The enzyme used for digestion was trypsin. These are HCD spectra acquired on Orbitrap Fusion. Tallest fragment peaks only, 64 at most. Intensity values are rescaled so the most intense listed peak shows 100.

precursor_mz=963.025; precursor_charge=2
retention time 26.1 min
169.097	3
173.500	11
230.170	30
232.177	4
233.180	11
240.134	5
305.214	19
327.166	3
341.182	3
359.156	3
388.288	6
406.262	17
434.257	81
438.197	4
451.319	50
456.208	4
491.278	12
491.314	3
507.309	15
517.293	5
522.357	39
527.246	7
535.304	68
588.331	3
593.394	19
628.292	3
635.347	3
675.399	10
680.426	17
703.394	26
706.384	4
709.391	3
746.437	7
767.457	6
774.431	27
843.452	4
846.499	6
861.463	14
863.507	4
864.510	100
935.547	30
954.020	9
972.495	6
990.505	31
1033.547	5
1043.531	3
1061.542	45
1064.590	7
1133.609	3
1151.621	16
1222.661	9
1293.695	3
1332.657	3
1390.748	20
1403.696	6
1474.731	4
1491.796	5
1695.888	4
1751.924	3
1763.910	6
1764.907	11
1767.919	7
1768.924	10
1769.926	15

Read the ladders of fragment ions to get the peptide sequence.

Precursor m/z 963.025, charge 2+, neutral mass 1924.035 Da.

The y ladder begins at 19.018 (water plus a proton) and is read from the C-terminus:
y1 451.319: +432.301 = K(+304.21)
y2 522.357: +71.038 = A
y3 593.394: +71.037 = A
y4 680.426: +87.032 = S
y5 767.457: +87.031 = S
y6 864.510: +97.053 = P
y7 935.547: +71.037 = A
y8 1064.590: +129.043 = E
y9 1151.621: +87.031 = S
y10 1222.661: +71.040 = A
y11 1293.695: +71.034 = A
y12 1390.748: +97.053 = P
y13 1491.796: +101.048 = T
Gap between the last y ion and the whole peptide (MH+): 433.25 = E with the terminal +304.21

With a proton (1.007) as the starting point, the b ladder from the N-terminus reads:
b1 434.257: +433.250 = E with the terminal +304.21
b2 535.304: +101.047 = T
b4 703.394: +168.090 = a gap, perhaps A + P
b5 774.431: +71.037 = A
b6 861.463: +87.032 = S
b7 990.505: +129.042 = E
b8 1061.542: +71.037 = A
b? 1332.657: +271.115 = a gap, perhaps D + R
b? 1403.696: +71.039 = A
b? 1474.731: +71.035 = A
From the final b ion to the full peptide (MH+, water subtracted): 432.30 = K(+304.21)

The peptide matched here is [+304.2071]-ETPAASEAPSSAAK[+304.2071]; its mass is calculated as 1924.040 Da.

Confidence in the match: high
Annotation: y1 (451.319); y2 (522.357); y3 (593.394); y4 (680.426); y5 (767.457); y6 (864.510); y7 (935.547); y8 (1064.590); y9 (1151.621); y10 (1222.661); y11 (1293.695); y12 (1390.748); y13 (1491.796); b1 (434.257); b2 (535.304); b4 (703.394); b5 (774.431); b6 (861.463); b7 (990.505); b8 (1061.542); b11 (1332.657); b12 (1403.696); b13 (1474.731); y6-18 (846.499); y9-18 (1133.609); b2-18 (517.293); b6-18 (843.452); b7-18 (972.495); b8-18 (1043.531); a1 (406.262); a2 (507.309); a4 (675.399); a5 (746.437); a8 (1033.547); prec-18^2 (954.020); PA internal (169.097); PAA internal (240.134); PAAS internal (327.166); TPAA internal (341.182); AASE internal (359.156); PAASE internal (456.208); PAASEA internal (527.246); intact tag (305.214)